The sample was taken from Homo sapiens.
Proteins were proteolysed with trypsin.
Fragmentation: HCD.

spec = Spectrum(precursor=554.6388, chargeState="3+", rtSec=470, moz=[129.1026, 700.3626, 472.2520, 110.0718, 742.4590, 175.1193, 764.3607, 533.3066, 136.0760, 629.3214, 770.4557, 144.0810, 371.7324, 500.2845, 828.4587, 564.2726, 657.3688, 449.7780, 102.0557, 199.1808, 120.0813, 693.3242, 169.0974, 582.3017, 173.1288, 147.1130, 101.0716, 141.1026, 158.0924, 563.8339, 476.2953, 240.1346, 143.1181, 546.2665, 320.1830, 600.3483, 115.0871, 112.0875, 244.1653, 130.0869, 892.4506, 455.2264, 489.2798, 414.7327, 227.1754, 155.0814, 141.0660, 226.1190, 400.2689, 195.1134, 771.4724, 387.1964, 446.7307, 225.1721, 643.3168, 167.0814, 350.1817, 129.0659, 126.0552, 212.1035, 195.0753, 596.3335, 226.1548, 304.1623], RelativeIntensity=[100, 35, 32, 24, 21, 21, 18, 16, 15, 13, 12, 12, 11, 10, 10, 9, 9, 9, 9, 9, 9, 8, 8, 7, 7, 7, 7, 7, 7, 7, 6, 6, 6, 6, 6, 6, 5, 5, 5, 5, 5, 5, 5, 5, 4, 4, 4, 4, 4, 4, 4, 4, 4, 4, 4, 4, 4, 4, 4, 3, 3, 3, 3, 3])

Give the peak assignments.
175.1193,y1 +R
304.1623,y2 +E
693.3242,y5 +ELM[Oxidation]
764.3607,y6 +A
892.4506,y7 +K
446.7307,y7²⁺
472.2520,b4
600.3483,b5 +K
657.3688,b6 +G
770.4557,b7 +L
449.7780,b8²⁺ +K
158.0924,y1-NH3
387.1964,y3-CH4SO
500.2845,y4-CH4SO
546.2665,y4-H2O
629.3214,y5-CH4SO
700.3626,y6-CH4SO
828.4587,y7-CH4SO
414.7327,y7-CH4SO²⁺
455.2264,b4-NH3
320.1830,b6-H2O²⁺
476.2953,b9-H2O²⁺
742.4590,a7
533.3066,precursor-CH4SO³⁺
102.0557,immonium E
112.0875,immonium R-NH3

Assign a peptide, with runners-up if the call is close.
RLSDKGLKAELM[Oxidation]ER (99%)

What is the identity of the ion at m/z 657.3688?
m/z 657.3688 is labelled b6, which refers to the first 6 residues (RLSDKG), charge 1+.